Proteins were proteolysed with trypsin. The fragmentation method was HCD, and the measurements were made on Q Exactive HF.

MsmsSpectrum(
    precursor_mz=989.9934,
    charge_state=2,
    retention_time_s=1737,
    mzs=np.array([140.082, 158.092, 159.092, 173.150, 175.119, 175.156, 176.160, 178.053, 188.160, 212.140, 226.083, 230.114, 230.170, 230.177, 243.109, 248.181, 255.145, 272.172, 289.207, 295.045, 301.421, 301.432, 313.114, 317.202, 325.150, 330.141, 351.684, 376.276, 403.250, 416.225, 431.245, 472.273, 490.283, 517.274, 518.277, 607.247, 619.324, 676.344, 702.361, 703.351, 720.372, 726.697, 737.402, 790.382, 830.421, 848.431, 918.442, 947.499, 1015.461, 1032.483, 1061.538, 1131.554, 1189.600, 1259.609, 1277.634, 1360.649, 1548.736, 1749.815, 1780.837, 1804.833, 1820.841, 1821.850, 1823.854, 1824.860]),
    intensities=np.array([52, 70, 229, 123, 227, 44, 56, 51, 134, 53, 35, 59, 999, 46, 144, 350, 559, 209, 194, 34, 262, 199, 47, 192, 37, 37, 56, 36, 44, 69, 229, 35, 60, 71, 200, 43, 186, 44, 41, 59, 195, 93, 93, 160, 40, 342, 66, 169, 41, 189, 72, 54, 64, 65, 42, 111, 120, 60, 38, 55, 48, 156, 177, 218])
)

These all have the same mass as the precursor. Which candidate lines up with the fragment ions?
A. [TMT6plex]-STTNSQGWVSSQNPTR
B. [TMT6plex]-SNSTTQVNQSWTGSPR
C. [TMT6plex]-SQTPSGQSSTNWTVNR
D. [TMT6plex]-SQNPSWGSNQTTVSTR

Best fit: B
b and y ions that find a matching peak: 9 for A, 21 for B, 3 for C and 3 for D.

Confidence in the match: very strong
Labelled peaks: 230.170 is tag ion | 255.145 is y2-NH3 | 848.431 is b6 | 431.245 is b2 | 159.092 is immonium W | 175.119 is y1 | 272.172 is y2 | 518.277 is b3 | 720.372 is b5 | 289.207 is a1 | 317.202 is b1 | 1032.483 is y9 | 619.324 is b4 | 947.499 is b7 | 790.382 is y7 | 243.109 is internal-NQ | 1548.736 is y14 | 1360.649 is y12 | 1061.538 is b8 | 517.274 is y5 | 158.092 is y1-NH3 | 416.225 is y4 | 918.442 is y8 | 1259.609 is y11 | 1189.600 is b9 | 490.283 is a3 | 230.114 is internal-TQ | 703.351 is y6 | 1131.554 is y10 | 403.250 is a2 | 1015.461 is y9-NH3 | 702.361 is b5-H2O | 830.421 is b6-H2O | 330.141 is internal-NQS